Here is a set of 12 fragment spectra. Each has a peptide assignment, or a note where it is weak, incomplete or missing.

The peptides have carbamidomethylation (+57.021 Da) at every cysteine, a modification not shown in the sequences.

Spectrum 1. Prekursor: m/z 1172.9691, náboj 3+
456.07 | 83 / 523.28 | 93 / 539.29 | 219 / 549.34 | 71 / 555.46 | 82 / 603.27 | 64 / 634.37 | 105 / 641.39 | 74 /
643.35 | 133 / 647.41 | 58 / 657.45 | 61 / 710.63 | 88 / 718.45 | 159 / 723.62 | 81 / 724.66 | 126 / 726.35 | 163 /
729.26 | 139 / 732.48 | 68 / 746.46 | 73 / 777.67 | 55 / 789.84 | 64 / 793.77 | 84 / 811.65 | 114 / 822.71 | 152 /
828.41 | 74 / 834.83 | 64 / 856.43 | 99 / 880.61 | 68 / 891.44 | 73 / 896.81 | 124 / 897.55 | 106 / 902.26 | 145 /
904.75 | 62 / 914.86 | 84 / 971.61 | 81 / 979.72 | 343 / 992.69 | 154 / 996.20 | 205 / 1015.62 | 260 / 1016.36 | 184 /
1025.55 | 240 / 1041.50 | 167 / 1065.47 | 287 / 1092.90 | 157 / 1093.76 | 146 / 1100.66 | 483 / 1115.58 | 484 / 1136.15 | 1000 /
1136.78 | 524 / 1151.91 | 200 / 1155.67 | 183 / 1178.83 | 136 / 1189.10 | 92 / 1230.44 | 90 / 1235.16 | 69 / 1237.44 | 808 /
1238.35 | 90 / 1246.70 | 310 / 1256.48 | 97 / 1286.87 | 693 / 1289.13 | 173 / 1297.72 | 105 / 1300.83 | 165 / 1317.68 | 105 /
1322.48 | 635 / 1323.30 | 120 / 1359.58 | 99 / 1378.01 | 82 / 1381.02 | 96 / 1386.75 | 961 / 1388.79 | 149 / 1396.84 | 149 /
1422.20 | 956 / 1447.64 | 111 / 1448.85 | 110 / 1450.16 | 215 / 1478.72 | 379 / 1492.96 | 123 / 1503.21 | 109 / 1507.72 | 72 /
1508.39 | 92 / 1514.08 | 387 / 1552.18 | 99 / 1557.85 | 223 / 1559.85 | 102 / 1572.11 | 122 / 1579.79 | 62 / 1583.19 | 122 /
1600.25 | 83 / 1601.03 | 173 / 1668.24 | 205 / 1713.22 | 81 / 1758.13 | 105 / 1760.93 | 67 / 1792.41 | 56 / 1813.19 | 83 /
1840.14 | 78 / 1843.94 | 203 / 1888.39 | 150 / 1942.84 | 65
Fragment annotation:
1025.55  y9
902.26  y16++
1015.62  y18++ +NI
1065.47  y19++ +V
710.63  y19+++
1100.66  y20++ +A
1136.15  y21++ +A
1237.44  y23++ +MA
1286.87  y24++ +V
1322.48  y25++ +A
1386.75  y26++ +Q
1422.20  y27++ +A
1478.72  y28++ +L
1514.08  y29++ +A
1557.85  y30++ +S
1601.03  y31++ +S
746.46  b8
1317.68  b14
1388.79  b15 +A
1178.83  b24++
657.45  b7-H2O
729.26  b8-NH3
856.43  b9-H2O
647.41  a7
1246.70  b25++ or b13
Leading candidate: GMQSSALAQAVMAAAVNIDNLSVIK(+8)PVIMPVAYK(+8)
Match confidence: 0.90

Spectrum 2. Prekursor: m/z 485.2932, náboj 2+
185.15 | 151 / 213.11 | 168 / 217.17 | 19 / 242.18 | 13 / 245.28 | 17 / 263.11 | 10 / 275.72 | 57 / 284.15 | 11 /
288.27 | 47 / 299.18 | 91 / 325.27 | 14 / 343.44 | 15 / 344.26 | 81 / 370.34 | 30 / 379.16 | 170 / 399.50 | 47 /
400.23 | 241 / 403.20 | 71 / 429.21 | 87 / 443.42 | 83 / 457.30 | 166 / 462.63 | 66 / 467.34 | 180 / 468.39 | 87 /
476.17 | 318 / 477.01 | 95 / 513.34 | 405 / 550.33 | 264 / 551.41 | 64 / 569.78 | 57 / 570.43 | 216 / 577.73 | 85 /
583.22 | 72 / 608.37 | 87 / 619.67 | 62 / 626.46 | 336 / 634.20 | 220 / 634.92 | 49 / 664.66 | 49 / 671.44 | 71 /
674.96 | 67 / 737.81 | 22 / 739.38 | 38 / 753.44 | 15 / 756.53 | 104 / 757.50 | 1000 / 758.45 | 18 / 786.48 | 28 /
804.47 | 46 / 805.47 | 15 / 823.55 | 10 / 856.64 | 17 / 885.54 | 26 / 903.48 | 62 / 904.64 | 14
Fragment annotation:
299.18  y2 +NR(+10)
400.23  y3 +T
513.34  y4 +L
626.46  y5 +L
757.50  y6 +M
379.16  y6++
213.11  b2 +LV
344.26  b3 +M
457.30  b4 +L
570.43  b5 +L
671.44  b6 +T
608.37  y5-H2O
739.38  y6-H2O
185.15  y1 or a2
476.17  precursor-H2O++
758.45  y6 isotope
Leading candidate: LVMLLTNR(+10)
Match confidence: 0.99

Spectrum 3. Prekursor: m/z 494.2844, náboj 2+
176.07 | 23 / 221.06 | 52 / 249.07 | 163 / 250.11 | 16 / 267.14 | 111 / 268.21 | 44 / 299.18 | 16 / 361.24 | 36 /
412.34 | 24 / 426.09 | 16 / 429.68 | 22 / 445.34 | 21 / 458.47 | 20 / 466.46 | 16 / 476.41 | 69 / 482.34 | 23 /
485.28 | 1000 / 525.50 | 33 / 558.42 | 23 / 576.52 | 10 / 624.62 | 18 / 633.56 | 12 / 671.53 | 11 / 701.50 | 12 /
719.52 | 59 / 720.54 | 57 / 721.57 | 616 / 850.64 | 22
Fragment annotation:
412.34  y3 +LNR(+10)
525.50  y4 +L
721.57  y6 +PV
361.24  y6++
267.14  b2 +EH
249.07  b2-H2O
445.34  b4-H2O
558.42  b5-H2O
485.28  precursor-H2O++
Leading candidate: EHPVLLNR(+10)
Match confidence: 0.99

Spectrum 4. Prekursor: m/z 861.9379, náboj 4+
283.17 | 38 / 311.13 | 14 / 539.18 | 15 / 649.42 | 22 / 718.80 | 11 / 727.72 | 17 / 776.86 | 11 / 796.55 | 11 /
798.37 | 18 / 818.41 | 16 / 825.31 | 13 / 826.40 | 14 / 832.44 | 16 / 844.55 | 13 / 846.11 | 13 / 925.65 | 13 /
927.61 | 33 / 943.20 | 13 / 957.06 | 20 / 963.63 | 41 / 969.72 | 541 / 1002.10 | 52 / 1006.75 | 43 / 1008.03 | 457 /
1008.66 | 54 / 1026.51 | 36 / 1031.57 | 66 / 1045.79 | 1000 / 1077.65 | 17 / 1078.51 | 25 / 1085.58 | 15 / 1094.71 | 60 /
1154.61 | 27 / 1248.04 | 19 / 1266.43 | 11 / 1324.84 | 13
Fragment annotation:
649.42  y5
1154.61  y19++
969.72  y25+++
1008.03  y26+++ +D
1045.79  y27+++ +I
1094.71  y28+++ +F
1008.66  b9
283.17  a2
Leading candidate: YFIDPTTLGEGGLK(+8)EYFENEELIEPFNK(+8)K(+8)
Match confidence: 0.90

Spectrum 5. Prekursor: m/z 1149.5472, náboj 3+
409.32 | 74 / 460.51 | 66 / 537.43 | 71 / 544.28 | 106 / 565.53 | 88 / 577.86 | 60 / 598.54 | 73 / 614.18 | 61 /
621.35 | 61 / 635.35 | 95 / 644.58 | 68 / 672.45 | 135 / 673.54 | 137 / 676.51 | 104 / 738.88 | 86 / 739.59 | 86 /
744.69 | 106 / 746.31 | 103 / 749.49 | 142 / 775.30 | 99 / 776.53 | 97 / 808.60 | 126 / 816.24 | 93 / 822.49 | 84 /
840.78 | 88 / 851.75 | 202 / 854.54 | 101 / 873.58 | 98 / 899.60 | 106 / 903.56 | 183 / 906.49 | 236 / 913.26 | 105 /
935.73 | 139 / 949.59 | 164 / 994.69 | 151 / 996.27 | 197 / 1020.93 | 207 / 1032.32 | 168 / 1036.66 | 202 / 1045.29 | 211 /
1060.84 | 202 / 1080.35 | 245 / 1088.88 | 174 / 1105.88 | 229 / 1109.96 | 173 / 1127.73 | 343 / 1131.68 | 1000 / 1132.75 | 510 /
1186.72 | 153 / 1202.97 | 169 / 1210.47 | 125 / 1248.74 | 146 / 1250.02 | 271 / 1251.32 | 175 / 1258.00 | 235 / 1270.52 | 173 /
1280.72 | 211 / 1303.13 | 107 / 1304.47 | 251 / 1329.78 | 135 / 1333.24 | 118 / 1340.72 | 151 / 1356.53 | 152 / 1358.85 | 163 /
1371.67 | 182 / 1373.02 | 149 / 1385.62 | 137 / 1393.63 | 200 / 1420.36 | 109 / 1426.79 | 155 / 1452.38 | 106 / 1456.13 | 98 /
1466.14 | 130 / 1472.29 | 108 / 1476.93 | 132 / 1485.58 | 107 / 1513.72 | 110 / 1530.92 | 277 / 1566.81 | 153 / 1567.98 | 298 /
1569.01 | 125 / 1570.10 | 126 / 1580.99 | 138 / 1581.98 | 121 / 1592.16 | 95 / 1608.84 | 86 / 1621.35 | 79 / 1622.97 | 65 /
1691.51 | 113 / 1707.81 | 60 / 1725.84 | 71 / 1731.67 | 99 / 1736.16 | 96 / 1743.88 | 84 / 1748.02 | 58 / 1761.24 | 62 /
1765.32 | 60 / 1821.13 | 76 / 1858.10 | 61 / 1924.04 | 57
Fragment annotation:
635.35  y5
949.59  y8 +SVQ
1088.88  y20++
1530.92  y29++
1270.52  b13
1371.67  b14 +T
1743.88  b18
1858.10  b19 +N
746.31  y6-NH3
1725.84  b18-H2O
Leading candidate: SAVESALNNIDGVTSADVNLENGQVSVQYDDSK(+8)
Match confidence: 0.80
Other contenders: another sequence or form (0.20)

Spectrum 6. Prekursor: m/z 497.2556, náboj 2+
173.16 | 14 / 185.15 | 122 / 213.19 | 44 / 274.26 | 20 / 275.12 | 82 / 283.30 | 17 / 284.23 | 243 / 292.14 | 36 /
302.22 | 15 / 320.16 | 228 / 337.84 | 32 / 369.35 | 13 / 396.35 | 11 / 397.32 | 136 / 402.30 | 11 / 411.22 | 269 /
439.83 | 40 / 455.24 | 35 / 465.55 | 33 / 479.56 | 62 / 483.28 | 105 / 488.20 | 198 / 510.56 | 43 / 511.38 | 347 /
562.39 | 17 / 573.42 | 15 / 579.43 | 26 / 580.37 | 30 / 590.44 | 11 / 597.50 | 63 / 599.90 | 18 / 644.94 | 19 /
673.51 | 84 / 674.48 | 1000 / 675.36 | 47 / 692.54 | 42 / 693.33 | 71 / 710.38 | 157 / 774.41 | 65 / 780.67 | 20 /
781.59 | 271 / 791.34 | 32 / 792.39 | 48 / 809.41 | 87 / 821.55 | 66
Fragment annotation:
185.15  y1 +R(+10)
284.23  y2 +V
397.32  y3 +I
511.38  y4 +N
674.48  y5 +Y
337.84  y5++
821.55  y6 +F
411.22  y6++
439.83  y7++ +G
320.16  b3 +DGF
483.28  b4 +Y
710.38  b6 +NI
809.41  b7 +V
580.37  b5-NH3
693.33  b6-NH3
791.34  b7-H2O
792.39  b7-NH3
292.14  a3
455.24  a4
488.20  precursor-H2O++
675.36  y5 isotope
Leading candidate: DGFYNIVR(+10)
Match confidence: 0.99

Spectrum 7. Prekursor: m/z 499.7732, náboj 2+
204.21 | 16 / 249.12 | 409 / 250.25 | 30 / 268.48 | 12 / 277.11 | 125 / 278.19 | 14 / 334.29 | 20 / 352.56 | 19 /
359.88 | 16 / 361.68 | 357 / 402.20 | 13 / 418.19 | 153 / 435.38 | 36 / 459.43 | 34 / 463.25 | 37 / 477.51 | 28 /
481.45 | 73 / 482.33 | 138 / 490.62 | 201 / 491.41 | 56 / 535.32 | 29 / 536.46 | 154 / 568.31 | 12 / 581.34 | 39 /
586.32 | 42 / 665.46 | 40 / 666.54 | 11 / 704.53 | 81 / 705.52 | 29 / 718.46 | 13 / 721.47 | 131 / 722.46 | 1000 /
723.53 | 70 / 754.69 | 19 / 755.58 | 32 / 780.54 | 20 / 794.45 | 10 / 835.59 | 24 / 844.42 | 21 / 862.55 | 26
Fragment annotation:
435.38  y3 +NR(+10)K(+8)
536.46  y4 +T
665.46  y5 +E
722.46  y6 +G
361.68  y6++
835.59  y7 +I
277.11  b2 +YI
334.29  b3 +G
463.25  b4 +E
844.42  b7 +TNR(+10)
704.53  y6-H2O
249.12  a2
418.19  y7++ or y3-NH3
490.62  precursor-H2O++
666.54  y5 isotope
723.53  y6 isotope
Leading candidate: YIGETNR(+10)K(+8)
Match confidence: 0.99

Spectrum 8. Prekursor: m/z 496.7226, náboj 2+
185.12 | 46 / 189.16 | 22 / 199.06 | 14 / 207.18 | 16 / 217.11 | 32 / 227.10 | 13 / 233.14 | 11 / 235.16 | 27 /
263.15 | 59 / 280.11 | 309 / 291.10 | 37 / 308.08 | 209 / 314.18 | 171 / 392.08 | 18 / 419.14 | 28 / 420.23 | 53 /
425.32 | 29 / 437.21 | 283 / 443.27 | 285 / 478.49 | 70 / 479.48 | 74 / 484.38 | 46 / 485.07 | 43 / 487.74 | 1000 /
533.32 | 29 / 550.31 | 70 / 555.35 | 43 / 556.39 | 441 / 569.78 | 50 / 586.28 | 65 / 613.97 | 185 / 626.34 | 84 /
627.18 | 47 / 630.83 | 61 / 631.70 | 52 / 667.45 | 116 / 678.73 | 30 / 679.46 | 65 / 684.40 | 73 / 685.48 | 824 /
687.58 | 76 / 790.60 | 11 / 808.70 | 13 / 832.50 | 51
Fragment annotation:
185.12  y1 +R(+10)
314.18  y2 +E
443.27  y3 +E
556.39  y4 +I
685.48  y5 +E
832.50  y6 +F
308.08  b2 +CF
437.21  b3 +E
550.31  b4 +I
679.46  b5 +E
425.32  y3-H2O
667.45  y5-H2O
419.14  b3-H2O
420.23  b3-NH3
280.11  a2
487.74  precursor-H2O++
Leading candidate: CFEIEER(+10)
Match confidence: 0.99

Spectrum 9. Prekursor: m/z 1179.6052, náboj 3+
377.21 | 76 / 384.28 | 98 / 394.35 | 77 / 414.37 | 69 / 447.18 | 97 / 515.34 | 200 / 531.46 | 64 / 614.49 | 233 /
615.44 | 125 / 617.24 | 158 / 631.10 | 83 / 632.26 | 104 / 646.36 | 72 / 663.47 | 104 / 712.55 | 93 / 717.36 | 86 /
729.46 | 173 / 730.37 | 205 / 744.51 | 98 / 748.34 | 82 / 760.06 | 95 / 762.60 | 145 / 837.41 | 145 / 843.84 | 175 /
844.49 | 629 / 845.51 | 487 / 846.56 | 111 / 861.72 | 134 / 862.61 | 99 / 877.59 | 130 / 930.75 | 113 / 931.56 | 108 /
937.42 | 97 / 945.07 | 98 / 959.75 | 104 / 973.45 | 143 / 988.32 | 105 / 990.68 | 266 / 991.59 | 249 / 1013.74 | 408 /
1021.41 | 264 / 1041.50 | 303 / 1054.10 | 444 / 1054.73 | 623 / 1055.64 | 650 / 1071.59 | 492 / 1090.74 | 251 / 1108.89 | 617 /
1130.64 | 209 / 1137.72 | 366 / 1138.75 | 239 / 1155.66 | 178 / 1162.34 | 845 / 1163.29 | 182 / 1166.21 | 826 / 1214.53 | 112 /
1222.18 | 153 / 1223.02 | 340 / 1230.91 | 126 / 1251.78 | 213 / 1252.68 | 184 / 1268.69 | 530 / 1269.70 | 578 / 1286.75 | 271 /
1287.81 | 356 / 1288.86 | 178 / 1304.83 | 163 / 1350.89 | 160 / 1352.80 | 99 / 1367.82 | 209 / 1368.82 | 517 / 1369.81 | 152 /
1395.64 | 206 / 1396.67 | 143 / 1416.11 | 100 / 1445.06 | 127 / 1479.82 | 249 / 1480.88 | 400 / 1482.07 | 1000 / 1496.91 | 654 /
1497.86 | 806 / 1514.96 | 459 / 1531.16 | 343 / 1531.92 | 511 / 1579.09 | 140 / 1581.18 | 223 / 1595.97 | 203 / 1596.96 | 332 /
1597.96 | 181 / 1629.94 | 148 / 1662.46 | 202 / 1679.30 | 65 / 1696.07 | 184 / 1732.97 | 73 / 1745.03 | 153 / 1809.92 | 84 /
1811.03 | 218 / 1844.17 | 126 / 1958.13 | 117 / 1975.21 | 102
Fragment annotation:
930.75  y8
1230.91  y11 +QGD
1013.74  y19++
1166.21  y22++ +PHA
1223.02  y23++ +L
1395.64  y26++ +CAD
1482.07  y28++ +GD
988.32  y28+++
1531.16  y29++ +V
1021.41  y29+++
1581.18  y30++ +V
1662.46  y31++ +Y
377.21  b3 +NVY
632.26  b6 +VVG
730.37  b7-NH3 or y13++
1108.89  y31+++ or y21-H2O++
Leading candidate: NVYVVGDCADLPHAPSAQLAEVQGDQIADVLK(+8)K(+8)
Match confidence: 0.90

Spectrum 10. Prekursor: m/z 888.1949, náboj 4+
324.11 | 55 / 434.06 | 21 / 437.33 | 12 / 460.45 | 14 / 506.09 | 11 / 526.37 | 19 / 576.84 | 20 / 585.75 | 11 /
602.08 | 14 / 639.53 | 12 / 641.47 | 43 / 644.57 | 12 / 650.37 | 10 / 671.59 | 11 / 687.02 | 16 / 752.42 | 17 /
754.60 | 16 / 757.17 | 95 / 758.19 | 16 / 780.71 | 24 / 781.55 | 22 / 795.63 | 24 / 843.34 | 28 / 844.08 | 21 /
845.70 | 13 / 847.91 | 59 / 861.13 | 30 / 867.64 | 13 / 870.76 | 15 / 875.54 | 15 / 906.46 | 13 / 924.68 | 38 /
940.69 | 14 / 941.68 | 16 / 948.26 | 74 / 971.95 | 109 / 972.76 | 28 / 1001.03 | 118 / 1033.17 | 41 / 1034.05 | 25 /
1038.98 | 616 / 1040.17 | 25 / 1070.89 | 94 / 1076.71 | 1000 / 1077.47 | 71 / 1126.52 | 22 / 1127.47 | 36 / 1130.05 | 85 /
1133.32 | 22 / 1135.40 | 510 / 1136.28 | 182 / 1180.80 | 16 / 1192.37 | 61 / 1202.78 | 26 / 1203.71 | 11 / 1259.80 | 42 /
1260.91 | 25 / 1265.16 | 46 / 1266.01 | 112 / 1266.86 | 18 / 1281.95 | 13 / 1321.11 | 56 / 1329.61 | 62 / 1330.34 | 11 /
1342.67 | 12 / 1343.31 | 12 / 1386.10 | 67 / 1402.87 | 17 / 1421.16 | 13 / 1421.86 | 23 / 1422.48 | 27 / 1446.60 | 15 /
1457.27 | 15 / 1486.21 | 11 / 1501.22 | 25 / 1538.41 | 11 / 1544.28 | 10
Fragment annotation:
641.47  y5
1202.78  y10
1259.80  y11 +G
1135.40  y19++
757.17  y19+++
1265.16  y21++ +FI
844.08  y21+++
1329.61  y22++ +Q
1386.10  y23++ +I
948.26  y24+++ +A
971.95  y25+++ +A
1038.98  y27+++ +NS
1076.71  y28+++ +I
1130.05  y29+++ +C
324.11  b2 +YC
1203.71  y10 isotope
1260.91  y11 isotope
Leading candidate: YCINSAAIQFIPYEK(+8)LEELGYGDLISHFDK(+8)
Match confidence: 0.99

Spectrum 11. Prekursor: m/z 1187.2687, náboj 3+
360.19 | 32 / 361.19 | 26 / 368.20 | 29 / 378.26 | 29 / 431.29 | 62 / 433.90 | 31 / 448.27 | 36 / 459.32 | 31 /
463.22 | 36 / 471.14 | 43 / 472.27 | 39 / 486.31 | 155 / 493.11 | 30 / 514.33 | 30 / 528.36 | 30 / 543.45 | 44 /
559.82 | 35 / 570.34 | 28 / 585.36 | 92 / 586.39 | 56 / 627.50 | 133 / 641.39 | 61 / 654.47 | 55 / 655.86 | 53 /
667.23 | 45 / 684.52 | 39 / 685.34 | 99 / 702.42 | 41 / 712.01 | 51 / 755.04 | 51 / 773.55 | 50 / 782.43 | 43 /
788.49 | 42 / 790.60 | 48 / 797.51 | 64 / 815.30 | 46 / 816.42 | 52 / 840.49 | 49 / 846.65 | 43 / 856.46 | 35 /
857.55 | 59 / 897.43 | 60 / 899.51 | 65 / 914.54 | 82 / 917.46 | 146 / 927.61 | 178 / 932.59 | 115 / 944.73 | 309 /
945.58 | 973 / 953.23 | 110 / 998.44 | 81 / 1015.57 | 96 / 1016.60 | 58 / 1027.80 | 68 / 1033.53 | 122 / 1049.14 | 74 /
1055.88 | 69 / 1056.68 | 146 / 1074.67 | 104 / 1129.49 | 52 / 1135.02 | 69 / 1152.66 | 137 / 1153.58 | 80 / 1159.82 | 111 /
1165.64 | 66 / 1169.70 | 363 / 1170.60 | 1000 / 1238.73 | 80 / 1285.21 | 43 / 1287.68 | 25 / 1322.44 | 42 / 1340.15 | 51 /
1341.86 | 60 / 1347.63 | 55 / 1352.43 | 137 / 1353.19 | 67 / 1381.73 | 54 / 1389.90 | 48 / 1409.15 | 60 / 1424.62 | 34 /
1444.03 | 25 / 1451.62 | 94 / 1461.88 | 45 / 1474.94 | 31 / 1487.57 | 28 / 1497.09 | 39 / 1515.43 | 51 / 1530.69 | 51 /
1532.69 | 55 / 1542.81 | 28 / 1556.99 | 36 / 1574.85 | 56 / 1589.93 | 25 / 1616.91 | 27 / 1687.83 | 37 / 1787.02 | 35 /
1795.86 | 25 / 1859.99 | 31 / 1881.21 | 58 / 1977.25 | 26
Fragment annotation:
917.46  y8
1129.49  y10 +IV
1556.99  y14
1352.43  y25++
857.55  b8
953.23  b18++
1589.93  b30++
585.36  y5-NH3
899.51  y8-H2O
998.44  y9-H2O
932.59  y17-H2O++
1532.69  b14-H2O
Leading candidate: EALQNSTLPMFGTCAGLIVLAQDIVGEEGYLNK(+8)
Match confidence: 0.55
Other contenders: another sequence or form (0.45)

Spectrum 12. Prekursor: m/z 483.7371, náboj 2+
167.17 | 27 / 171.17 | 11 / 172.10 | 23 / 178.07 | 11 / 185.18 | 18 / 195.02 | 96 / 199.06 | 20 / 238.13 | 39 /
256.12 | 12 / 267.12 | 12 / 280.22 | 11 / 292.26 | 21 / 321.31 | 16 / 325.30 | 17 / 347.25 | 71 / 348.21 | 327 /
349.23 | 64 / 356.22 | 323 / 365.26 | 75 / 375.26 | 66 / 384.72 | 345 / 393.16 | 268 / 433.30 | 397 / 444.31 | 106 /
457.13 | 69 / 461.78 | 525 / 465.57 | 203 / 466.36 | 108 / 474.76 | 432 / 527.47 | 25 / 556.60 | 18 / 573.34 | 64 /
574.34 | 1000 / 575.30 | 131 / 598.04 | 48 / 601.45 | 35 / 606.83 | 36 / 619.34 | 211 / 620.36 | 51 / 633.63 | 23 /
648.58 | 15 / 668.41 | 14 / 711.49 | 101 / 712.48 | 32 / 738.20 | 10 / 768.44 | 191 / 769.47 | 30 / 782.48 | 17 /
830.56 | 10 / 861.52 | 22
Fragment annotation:
185.18  y1 +R(+10)
348.21  y2 +Y
574.34  y4 +PE
711.49  y5 +H
356.22  y5++
768.44  y6 +G
384.72  y6++
433.30  y7++ +P
199.06  b2 +TP
393.16  b4 +GH
619.34  b6 +PE
167.17  y1-H2O
347.25  y5-H2O++
238.13  b3-H2O
375.26  b4-H2O
601.45  b6-H2O
171.17  a2
365.26  a4
474.76  precursor-H2O++
575.30  y4 isotope
620.36  b6 isotope
712.48  y5 isotope
769.47  y6 isotope
Leading candidate: TPGHPEYR(+10)
Match confidence: 0.99

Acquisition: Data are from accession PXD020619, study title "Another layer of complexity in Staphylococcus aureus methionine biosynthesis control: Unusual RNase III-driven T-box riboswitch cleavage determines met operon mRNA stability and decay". Species sampled: Staphylococcus aureus subsp. aureus str. Newman. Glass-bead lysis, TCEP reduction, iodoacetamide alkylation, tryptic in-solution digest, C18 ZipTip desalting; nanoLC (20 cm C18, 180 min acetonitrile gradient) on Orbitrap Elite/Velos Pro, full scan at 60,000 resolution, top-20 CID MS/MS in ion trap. Protein cleavage by trypsin. Fragment m/z values are accurate only to about 0.5.